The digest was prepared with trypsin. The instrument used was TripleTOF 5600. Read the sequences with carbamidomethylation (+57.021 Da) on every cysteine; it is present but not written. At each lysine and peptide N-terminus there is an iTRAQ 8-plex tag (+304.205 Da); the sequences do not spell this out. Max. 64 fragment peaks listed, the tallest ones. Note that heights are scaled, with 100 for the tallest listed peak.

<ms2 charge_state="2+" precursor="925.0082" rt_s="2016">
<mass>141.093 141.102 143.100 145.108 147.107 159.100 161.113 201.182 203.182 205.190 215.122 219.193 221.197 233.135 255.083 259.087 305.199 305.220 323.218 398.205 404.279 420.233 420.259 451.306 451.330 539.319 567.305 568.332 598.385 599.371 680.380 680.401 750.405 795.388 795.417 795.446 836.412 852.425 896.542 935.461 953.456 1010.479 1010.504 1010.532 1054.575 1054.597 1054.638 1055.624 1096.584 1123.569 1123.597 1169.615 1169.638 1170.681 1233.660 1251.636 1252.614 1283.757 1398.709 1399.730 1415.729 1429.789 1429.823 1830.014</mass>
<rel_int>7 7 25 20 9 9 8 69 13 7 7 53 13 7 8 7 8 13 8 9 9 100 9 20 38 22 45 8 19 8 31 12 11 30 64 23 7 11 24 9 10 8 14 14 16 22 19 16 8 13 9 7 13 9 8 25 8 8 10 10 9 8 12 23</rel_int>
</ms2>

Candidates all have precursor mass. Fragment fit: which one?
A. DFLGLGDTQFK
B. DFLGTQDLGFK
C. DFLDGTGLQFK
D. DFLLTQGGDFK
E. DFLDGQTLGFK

C.

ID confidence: 0.99
What each peak is:
420.23: b(1)
539.32: a(2)
567.31: b(2)
598.39: y(2)
680.40: b(3)
795.42: b(4)
852.43: b(5)
896.54: y(5)
935.46: b(6)-H2O
1010.50: b(7)
1054.64: y(7)
1123.60: b(8)
1169.64: y(8)
1233.66: b(9)-H2O
1251.64: b(9)
1398.71: b(10)
1429.79: y(10)